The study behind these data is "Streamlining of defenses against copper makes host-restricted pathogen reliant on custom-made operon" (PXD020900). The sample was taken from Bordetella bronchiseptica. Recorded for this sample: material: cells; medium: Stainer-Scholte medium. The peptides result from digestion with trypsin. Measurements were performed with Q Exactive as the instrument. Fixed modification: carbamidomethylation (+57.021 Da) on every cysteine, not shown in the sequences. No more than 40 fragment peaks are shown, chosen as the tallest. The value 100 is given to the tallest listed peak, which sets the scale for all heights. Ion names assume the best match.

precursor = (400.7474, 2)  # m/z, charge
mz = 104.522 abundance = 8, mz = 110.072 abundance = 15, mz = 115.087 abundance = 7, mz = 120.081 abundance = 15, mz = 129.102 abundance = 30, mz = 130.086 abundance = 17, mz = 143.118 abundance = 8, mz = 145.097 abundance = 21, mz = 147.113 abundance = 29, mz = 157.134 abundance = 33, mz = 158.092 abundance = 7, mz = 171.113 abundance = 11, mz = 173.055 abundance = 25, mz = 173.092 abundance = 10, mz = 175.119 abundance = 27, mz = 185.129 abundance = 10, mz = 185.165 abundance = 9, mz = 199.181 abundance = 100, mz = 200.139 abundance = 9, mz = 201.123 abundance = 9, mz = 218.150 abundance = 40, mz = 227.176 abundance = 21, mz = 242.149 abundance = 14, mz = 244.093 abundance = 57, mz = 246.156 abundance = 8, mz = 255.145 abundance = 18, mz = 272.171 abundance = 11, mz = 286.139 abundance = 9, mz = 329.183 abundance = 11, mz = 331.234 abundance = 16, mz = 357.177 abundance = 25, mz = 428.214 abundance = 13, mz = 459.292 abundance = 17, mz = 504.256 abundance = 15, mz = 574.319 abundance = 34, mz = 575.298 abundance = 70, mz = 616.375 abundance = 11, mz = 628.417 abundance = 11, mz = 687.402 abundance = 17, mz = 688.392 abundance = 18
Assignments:
- y1 +K, 147.113
- y2 +A, 218.150
- y3 +L, 331.234
- y5 +GA, 459.292
- y6 +D, 574.319
- y7 +L, 687.402
- b2 +IL, 227.176
- y1-H2O, 129.102
- y1-NH3, 130.086
- y2-H2O, 200.139
- y2-NH3, 201.123
- a2, 199.181
- GAL internal, 242.149
- DGA internal, 244.093
- LDG internal, 286.139
- LDGA internal, 357.177
Peptide: ILDGALAK
Posterior probability: 0.99
Next best: nothing close
Mass error: -0.1 ppm; Matched intensity: 53%; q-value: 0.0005; Stretches of unproven order: G4-A5